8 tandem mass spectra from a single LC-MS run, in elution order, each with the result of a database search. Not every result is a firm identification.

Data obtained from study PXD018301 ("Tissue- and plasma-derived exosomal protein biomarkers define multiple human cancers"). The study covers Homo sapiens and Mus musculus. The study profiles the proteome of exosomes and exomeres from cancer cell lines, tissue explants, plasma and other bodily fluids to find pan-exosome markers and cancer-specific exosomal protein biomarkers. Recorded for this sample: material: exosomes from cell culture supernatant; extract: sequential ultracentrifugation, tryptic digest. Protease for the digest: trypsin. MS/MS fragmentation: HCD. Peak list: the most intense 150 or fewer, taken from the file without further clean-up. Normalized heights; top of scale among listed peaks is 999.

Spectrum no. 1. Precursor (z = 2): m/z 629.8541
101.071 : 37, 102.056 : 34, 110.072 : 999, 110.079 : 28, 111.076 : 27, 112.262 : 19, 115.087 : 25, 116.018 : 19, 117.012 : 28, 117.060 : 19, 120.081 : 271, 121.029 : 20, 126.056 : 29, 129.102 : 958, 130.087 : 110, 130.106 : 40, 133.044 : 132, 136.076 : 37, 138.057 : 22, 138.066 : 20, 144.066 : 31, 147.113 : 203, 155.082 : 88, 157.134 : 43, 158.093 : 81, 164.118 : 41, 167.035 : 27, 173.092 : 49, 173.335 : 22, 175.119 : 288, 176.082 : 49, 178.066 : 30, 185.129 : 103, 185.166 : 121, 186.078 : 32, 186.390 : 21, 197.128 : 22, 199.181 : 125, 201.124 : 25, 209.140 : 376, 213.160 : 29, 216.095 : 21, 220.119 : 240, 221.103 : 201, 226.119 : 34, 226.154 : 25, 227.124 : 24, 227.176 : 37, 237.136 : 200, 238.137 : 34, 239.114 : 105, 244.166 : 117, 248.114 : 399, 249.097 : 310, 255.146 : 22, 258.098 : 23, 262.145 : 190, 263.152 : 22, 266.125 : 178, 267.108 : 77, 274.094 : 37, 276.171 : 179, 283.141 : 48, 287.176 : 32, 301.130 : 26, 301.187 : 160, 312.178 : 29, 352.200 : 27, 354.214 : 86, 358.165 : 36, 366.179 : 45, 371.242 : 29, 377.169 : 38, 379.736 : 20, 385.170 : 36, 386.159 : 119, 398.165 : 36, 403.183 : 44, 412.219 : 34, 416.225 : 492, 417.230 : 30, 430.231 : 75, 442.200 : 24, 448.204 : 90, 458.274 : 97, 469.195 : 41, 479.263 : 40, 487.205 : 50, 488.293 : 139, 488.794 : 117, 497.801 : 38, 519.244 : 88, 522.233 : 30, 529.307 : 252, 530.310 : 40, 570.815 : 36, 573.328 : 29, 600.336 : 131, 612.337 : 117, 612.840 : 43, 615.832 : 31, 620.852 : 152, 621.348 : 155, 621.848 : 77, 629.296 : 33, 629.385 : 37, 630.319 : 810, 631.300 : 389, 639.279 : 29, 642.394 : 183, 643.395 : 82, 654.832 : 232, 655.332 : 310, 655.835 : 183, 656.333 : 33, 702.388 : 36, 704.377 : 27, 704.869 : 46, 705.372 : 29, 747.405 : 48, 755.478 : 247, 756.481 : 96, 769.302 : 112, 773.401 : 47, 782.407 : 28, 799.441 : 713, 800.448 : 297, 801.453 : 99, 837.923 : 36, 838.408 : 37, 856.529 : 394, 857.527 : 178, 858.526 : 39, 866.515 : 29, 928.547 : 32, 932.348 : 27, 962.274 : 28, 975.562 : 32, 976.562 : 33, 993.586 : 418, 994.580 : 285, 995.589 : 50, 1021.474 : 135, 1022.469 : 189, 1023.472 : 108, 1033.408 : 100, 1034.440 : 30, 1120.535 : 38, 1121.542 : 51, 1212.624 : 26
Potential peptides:
#1 QHHTLLASPVR, 0.99
Mods: none | Formula: C55H91N19O15 | Share of listed intensity explained: 34% | Bonds covered: 8 of 10 | Source protein: Alpha-2-macroglobulin (A2M, Q7SIH1)
Peak identities:
mz,ion
101.07,a1
110.07,imm(H)
111.08,imm(H) isotope
158.09,y1-NH3
175.12,y1
248.11,b2-H2O
249.10,b2-NH3
266.13,b2
352.20,int HTL
354.21,y3-NH3
371.24,y3
385.17,b3-H2O
386.16,b3-NH3
403.18,b3
458.27,y4
487.21,b4-NH3
488.29,y9-H2O 2+
488.79,y9-H2O 2+ isotope
529.31,y5
530.31,y5 isotope
620.85,parent-H2O 2+
621.35,parent-NH3 2+
621.85,parent-NH3 2+ isotope
642.39,y6
643.40,y6 isotope
755.48,y7
756.48,y7 isotope
856.53,y8
857.53,y8 isotope
858.53,y8 2nd isotope
976.56,y9-NH3
993.59,y9
994.58,y9 isotope
995.59,y9 2nd isotope

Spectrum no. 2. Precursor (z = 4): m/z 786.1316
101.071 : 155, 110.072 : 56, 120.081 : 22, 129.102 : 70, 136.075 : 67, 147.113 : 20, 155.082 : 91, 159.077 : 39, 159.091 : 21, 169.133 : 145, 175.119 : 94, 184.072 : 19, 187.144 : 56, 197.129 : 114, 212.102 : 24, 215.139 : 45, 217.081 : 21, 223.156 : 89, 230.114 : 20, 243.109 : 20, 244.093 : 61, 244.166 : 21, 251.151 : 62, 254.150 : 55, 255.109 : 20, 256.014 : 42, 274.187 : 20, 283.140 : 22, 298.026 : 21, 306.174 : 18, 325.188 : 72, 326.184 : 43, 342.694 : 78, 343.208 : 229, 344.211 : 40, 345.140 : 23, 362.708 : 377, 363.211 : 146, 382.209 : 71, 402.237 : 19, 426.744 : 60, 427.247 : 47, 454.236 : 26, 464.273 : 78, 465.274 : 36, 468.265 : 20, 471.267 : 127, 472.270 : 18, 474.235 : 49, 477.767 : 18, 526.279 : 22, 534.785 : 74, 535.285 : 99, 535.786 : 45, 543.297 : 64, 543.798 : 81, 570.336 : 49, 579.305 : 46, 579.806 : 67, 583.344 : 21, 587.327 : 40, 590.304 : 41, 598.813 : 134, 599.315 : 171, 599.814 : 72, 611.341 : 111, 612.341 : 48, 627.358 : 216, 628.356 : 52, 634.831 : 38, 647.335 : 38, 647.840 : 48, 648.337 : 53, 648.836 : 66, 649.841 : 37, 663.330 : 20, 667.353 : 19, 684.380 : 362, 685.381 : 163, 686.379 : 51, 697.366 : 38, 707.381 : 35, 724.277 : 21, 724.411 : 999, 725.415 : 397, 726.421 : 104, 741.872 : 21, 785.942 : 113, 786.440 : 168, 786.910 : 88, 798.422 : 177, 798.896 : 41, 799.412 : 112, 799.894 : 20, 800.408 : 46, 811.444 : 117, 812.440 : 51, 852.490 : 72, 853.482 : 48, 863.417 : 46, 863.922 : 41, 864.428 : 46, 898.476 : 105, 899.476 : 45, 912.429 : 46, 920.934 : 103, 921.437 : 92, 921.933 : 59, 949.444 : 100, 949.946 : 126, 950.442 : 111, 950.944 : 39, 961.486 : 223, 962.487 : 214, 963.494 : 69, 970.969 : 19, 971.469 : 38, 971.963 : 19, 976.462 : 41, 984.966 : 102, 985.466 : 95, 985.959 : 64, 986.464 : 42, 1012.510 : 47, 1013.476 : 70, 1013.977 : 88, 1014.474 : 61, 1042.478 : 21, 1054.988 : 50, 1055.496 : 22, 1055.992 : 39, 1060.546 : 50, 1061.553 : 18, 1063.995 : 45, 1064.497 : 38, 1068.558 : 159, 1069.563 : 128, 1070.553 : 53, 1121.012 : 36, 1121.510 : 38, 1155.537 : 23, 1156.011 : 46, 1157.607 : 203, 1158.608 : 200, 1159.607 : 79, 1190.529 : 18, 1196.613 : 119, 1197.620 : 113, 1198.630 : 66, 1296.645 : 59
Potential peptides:
#1 LTQVEHRVGFEWNEDGAGTNSSPGVQPAR at M+3, 0.99
Mods: none | Formula: C134H204N42O46 | Share of listed intensity explained: 51% | Bonds covered: 18 of 28 | Source protein: Pigment epithelium-derived factor (SERPINF1, Q95121)
Peak identities:
mz,ion
101.07,imm(Q)
110.07,imm(H)
120.08,imm(F)
155.08,int PG
159.08,int GT
159.09,imm(W)
175.12,y1
187.14,a2
197.13,b2-H2O
212.10,int TQ-H2O
215.14,b2
230.11,int TQ
244.09,int NE
254.15,int PGV
325.19,b3-H2O
326.18,y3-NH3
343.21,y3
344.21,y3 isotope
362.71,y7 2+
363.21,y7 2+ isotope
382.21,int PGVQ
454.24,y4-NH3
471.27,y4
472.27,y4 isotope
570.34,y5
627.36,y6
628.36,y6 isotope
648.84,b11 2+
707.38,y7-NH3
724.41,y7
725.42,y7 isotope
726.42,y7 2nd isotope
741.87,b12 2+
798.90,b13 2+
811.44,y8
812.44,y8 isotope
863.42,b14 2+
863.92,b14 2+ isotope
864.43,b14 2+ 2nd isotope
898.48,y9
899.48,y9 isotope
912.43,b15-NH3 2+
920.93,b15 2+
921.44,b15 2+ isotope
921.93,b15 2+ 2nd isotope
949.44,b16 2+
949.95,b16 2+ isotope
950.44,b16 2+ 2nd isotope
950.94,b16 2+ 3rd isotope
976.46,b17-NH3 2+
984.97,b17 2+
985.47,b17 2+ isotope
985.96,b17 2+ 2nd isotope
986.46,b17 2+ 3rd isotope
1012.51,y10
1013.48,b18 2+
1013.98,b18 2+ isotope
1014.47,b18 2+ 2nd isotope
1054.99,b19-H2O 2+
1055.50,b19-H2O 2+ isotope
1055.99,b19-H2O 2+ 2nd isotope
1064.00,b19 2+
1064.50,b19 2+ isotope
1121.01,b20 2+
1121.51,b20 2+ isotope
1155.54,b21-H2O 2+
1156.01,b21-NH3 2+

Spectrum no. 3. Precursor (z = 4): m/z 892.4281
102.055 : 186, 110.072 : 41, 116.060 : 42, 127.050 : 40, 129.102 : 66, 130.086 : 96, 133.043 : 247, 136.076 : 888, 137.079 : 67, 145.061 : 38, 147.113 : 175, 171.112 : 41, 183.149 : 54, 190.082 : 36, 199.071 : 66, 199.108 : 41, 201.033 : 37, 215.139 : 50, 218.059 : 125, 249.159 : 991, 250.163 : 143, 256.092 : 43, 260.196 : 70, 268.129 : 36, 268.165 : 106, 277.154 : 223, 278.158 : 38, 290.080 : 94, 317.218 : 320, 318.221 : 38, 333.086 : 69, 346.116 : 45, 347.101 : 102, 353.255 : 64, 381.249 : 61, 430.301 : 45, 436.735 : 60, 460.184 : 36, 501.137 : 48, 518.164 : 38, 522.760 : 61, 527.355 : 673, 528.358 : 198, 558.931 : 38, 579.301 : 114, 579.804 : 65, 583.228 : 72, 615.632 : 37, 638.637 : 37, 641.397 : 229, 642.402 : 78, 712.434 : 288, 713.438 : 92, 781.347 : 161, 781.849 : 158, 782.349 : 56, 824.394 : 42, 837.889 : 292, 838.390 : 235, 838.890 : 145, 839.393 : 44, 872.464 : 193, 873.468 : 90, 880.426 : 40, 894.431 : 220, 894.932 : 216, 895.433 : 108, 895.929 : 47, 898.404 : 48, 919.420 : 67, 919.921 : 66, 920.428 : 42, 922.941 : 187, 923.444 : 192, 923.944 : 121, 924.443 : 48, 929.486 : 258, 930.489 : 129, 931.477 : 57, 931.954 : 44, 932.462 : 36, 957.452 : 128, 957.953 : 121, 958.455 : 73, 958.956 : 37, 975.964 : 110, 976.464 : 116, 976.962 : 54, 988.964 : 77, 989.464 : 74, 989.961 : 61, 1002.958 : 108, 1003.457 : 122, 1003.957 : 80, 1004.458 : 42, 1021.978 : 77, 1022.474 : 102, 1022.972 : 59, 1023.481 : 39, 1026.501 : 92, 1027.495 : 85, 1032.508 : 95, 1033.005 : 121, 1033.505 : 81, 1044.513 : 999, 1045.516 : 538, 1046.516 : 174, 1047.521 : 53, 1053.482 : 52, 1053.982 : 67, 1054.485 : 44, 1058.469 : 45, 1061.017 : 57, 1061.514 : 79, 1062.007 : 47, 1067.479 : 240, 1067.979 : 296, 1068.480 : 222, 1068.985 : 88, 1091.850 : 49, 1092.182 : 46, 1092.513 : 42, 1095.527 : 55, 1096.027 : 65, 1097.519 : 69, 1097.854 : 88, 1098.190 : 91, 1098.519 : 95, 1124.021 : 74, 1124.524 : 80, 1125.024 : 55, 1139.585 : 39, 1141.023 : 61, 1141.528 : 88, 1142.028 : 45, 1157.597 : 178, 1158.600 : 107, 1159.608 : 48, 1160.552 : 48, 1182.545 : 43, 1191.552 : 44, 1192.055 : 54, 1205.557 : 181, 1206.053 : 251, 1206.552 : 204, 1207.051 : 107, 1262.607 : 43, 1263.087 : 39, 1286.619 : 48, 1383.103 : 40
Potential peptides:
#1 LYPTSC[Carbamidomethyl]HTAC[Carbamidomethyl]TLRFELLGC[Carbamidomethyl]ELN[Deamidated]GC[Carbamidomethyl]ANPLGLK, 0.99
Mods: carbamidomethylation on C6, carbamidomethylation on C10, carbamidomethylation on C19, deamidation on N22 and carbamidomethylation on C24 | Formula: C153H244N42O48S4 | Share of listed intensity explained: 64% | Bonds covered: 17 of 30 | Source protein: Lactadherin (MFGE8, Q08431)
Peak identities:
mz,ion
102.06,imm(E)
110.07,imm(H)
129.10,y1-H2O
130.09,y1-NH3
133.04,imm(C(cam))
136.08,imm(Y)
137.08,imm(Y) isotope
147.11,y1
171.11,int LG
199.11,int PT
215.14,int TL
218.06,int GC[Carbamidomethyl]
249.16,a2
250.16,a2 isotope
260.20,y2
268.17,int PLG
277.15,b2
278.16,b2 isotope
290.08,int C[Carbamidomethyl]E
317.22,y3
318.22,y3 isotope
333.09,int N[Deamidated]GC[Carbamidomethyl]
346.12,int C[Carbamidomethyl]AN
347.10,int GC[Carbamidomethyl]E
381.25,int PLGL
430.30,y4
436.74,y8 2+
460.18,int LGC[Carbamidomethyl]E
522.76,y10 2+
527.36,y5
528.36,y5 isotope
579.30,y11 2+
579.80,y11 2+ isotope
583.23,int PTSC[Carbamidomethyl]H
641.40,y6
642.40,y6 isotope
712.43,y7
713.44,y7 isotope
872.46,y8
873.47,y8 isotope
919.42,b15 2+
919.92,b15 2+ isotope
920.43,b15 2+ 2nd isotope
929.49,y9
930.49,y9 isotope
975.96,b16 2+
976.46,b16 2+ isotope
976.96,b16 2+ 2nd isotope
1032.51,b17 2+
1033.01,b17 2+ isotope
1033.51,b17 2+ 2nd isotope
1044.51,y10
1045.52,y10 isotope
1046.52,y10 2nd isotope
1047.52,y10 3rd isotope
1061.02,b18 2+
1061.51,b18 2+ isotope
1062.01,b18 2+ 2nd isotope
1097.52,y29 3+
1097.85,y29 3+ isotope
1098.19,y29 3+ 2nd isotope
1098.52,y29 3+ 3rd isotope
1141.02,b19 2+
1141.53,b19 2+ isotope
1142.03,b19 2+ 2nd isotope
1157.60,y11
1158.60,y11 isotope
1159.61,y11 2nd isotope
1205.56,b20 2+
1206.05,b20 2+ isotope
1206.55,b20 2+ 2nd isotope
1207.05,b20 2+ 3rd isotope

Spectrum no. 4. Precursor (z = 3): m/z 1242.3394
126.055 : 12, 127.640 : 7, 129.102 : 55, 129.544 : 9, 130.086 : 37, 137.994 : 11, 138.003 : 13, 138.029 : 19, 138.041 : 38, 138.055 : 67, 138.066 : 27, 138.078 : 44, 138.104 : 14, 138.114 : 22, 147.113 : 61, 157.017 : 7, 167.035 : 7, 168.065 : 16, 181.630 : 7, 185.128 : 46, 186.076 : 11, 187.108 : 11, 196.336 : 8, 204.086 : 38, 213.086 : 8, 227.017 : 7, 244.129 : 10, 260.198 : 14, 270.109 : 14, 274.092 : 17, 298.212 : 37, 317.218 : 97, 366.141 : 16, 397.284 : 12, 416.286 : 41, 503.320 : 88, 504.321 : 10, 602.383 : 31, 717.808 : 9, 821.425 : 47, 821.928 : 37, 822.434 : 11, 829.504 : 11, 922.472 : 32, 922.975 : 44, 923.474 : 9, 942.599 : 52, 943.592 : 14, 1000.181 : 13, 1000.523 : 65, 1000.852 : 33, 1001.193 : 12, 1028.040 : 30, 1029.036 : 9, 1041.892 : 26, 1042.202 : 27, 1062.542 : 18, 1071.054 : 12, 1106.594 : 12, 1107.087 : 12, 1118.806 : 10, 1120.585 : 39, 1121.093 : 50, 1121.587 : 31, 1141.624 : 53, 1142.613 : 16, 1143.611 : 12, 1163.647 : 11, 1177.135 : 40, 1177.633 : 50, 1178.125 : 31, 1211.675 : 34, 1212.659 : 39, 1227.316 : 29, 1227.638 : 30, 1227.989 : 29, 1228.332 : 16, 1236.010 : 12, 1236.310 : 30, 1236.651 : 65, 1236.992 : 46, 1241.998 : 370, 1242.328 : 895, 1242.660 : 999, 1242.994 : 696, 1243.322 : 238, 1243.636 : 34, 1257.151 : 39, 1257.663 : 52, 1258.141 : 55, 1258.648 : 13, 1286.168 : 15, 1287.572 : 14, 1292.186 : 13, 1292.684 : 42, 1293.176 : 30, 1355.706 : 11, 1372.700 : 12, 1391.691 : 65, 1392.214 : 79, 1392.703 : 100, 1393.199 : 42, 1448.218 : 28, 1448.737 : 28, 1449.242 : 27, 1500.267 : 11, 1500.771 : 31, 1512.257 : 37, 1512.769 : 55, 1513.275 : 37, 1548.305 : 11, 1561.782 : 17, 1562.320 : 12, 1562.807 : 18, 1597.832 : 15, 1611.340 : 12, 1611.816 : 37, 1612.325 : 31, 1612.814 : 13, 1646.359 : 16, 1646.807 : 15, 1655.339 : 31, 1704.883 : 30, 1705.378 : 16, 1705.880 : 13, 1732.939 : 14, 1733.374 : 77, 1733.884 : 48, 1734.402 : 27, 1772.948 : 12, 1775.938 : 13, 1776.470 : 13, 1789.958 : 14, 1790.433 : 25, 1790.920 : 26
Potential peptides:
#1 IALVITDGRSDTQRDTTPLN[Deamidated]VLC[Carbamidomethyl]SPGIQVVSVGIK at M+1, 0.45
#2 IALVITDGRSDTQ[Deamidated]RDTTPLNVLC[Carbamidomethyl]SPGIQVVSVGIK at M+1, 0.40
#3 something unlisted, 0.15
Source protein: Collagen alpha-1(VI) chain (COL6A1, P12109)
Peak identities for the first candidate:
mz,ion
129.10,y1-H2O
130.09,y1-NH3
147.11,y1
185.13,b2
244.13,int SVG
260.20,y2
298.21,b3
317.22,y3
397.28,b4
416.29,y4
503.32,y5
504.32,y5 isotope
602.38,y6
821.43,b15 2+
821.93,b15 2+ isotope
822.43,b15 2+ 2nd isotope
829.50,y8
922.47,b17 2+
922.98,b17 2+ isotope
923.47,b17 2+ 2nd isotope
942.60,y9
1141.62,b11
1236.01,parent-H2O 3+
1236.31,parent-NH3 3+
1236.65,parent-NH3 3+ isotope
1236.99,parent-NH3 3+ 2nd isotope
1242.00,parent 3+
1242.33,parent 3+ isotope
1242.66,parent 3+ 2nd isotope
1242.99,parent 3+ 3rd isotope
1292.19,y24 2+
1292.68,y24 2+ isotope
1293.18,y24 2+ 2nd isotope
1391.69,b26 2+
1448.22,b27 2+
1512.26,b28 2+
1512.77,b28 2+ isotope
1513.28,b28 2+ 2nd isotope
1548.31,y29-H2O 2+
1561.78,b29 2+
1611.34,b30 2+
1646.36,b31-NH3 2+
1655.34,y31-H2O 2+
1704.88,y32-H2O 2+
1705.38,y32-H2O 2+ isotope
1705.88,y32-H2O 2+ 2nd isotope
1732.94,b33 2+

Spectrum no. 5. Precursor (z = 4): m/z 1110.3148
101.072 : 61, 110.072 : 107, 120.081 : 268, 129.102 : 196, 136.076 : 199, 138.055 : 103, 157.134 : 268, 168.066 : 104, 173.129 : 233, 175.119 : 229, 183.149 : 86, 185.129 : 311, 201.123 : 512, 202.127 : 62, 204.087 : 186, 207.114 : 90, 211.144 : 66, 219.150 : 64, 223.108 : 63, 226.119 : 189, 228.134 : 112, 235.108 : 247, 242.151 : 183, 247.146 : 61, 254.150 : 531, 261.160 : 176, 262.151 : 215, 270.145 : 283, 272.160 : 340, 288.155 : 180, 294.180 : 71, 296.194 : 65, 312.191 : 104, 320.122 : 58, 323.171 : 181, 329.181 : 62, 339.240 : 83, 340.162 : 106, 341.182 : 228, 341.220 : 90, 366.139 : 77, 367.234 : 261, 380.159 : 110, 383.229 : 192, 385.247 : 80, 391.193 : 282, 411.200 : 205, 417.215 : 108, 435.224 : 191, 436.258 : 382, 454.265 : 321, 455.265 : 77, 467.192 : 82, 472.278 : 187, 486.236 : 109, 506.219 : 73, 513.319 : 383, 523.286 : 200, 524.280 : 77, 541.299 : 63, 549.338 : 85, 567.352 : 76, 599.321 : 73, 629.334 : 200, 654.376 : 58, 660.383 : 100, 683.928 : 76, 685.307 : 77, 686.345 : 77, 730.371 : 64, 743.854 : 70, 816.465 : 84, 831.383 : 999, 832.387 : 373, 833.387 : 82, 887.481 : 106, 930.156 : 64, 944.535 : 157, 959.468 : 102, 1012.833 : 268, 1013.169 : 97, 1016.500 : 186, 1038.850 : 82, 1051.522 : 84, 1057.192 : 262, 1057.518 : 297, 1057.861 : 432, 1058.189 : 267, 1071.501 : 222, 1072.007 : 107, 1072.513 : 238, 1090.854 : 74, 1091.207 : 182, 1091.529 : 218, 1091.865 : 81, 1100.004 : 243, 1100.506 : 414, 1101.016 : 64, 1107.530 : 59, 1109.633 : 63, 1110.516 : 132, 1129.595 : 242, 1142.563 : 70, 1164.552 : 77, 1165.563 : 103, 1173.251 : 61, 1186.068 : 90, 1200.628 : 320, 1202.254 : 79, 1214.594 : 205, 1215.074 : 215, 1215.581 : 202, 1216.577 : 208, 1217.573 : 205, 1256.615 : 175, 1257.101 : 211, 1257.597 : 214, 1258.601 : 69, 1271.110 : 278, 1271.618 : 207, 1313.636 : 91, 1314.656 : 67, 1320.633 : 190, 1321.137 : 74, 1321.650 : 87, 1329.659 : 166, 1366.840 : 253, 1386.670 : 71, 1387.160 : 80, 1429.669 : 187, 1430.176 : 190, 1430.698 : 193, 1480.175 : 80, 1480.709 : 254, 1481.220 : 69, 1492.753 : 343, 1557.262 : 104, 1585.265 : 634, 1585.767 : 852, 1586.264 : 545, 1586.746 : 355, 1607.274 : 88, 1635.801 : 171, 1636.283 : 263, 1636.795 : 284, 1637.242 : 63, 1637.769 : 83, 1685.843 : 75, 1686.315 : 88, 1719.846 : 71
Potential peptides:
#1 ALSLSLSYSFVTPLTSMVITKPEGQEQSQVAEK[Carbamidomethyl]PVEDESR, 0.35
#2 ALSLSLSYSFVTPLTSMVITKPEGQEQSQVAE[Carbamidomethyl]KPVEDESR, 0.05
#3 something unlisted, 0.60
Peak identities for the first candidate:
mz,ion
101.07,imm(Q)
120.08,imm(F)
136.08,imm(Y)
157.13,a2
175.12,y1
185.13,b2
254.15,b3-H2O
262.15,y2
270.15,int SLS-H2O
272.16,b3
288.16,int SLS
294.18,int TPL-H2O
312.19,int TPL
367.23,b4-H2O
385.25,b4
391.19,y3
435.22,int SFVT
454.27,b5-H2O
455.27,b5-H2O isotope
472.28,b5
506.22,y4
567.35,b6-H2O
629.33,int PLTSMV
654.38,b7-H2O
831.38,y7
832.39,y7 isotope
833.39,y7 2nd isotope
1016.50,y8
1057.19,y28 3+
1057.52,y28 3+ isotope
1057.86,y28 3+ 2nd isotope
1058.19,y28 3+ 3rd isotope
1090.85,y29 3+
1100.00,y19 2+
1100.51,y19 2+ isotope
1101.02,y19 2+ 2nd isotope
1214.59,y21 2+
1216.58,y10
1217.57,y10 isotope
1271.11,y22 2+
1271.62,y22 2+ isotope
1320.63,y23 2+
1321.14,y23 2+ isotope
1429.67,y25 2+
1430.18,y25 2+ isotope
1585.27,y28 2+
1585.77,y28 2+ isotope
1586.26,y28 2+ 2nd isotope
1635.80,y29 2+

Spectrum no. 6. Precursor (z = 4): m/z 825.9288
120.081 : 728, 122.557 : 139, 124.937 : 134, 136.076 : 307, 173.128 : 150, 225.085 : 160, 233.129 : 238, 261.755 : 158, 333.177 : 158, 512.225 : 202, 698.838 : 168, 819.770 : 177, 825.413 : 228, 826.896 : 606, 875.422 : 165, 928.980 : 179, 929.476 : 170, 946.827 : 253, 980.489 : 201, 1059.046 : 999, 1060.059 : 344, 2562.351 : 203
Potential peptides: unassigned

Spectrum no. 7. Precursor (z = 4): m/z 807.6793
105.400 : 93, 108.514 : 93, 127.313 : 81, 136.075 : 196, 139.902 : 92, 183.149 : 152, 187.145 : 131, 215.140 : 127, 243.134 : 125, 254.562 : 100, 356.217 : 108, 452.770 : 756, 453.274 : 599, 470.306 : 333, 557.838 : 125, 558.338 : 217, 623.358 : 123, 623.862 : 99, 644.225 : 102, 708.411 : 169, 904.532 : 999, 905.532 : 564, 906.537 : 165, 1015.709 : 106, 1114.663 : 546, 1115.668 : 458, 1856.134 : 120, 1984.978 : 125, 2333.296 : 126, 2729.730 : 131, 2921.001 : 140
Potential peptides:
#1 GGVEDEVTLSAYITIALLEM[Oxidation]SLPVTHPVVR at M+2, 0.60
#2 something unlisted, 0.40
Peak identities:
mz,ion
136.08,imm(Y)
187.15,int TL-CO
215.14,int TL
243.13,int LE
356.22,int LLE
452.77,y8 2+
453.27,y8 2+ isotope
470.31,y4
708.41,y6
904.53,y8
905.53,y8 isotope
906.54,y8 2nd isotope

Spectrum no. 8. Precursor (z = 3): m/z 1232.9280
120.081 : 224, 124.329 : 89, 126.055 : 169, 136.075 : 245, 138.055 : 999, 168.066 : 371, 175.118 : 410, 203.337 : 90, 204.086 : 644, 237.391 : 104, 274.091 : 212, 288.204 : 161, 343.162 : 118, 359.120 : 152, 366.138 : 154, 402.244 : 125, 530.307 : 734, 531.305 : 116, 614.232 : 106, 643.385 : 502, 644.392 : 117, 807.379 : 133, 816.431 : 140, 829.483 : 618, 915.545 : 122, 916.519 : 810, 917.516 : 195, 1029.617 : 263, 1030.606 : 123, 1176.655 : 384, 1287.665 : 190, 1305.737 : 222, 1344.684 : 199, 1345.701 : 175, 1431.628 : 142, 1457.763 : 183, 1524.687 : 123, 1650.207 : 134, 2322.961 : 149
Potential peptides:
#1 EDNLLMAYQIC[Carbamidomethyl]FDLYESASQQFLSSVIQNLR at M+1, 0.80
#2 something unlisted, 0.20
Peak identities:
mz,ion
120.08,imm(F)
136.08,imm(Y)
175.12,y1
288.20,y2
343.16,int DNL
359.12,b3
402.24,y3
530.31,y4
643.39,y5
644.39,y5 isotope
829.48,y7
916.52,y8
917.52,y8 isotope
1029.62,y9
1176.66,y10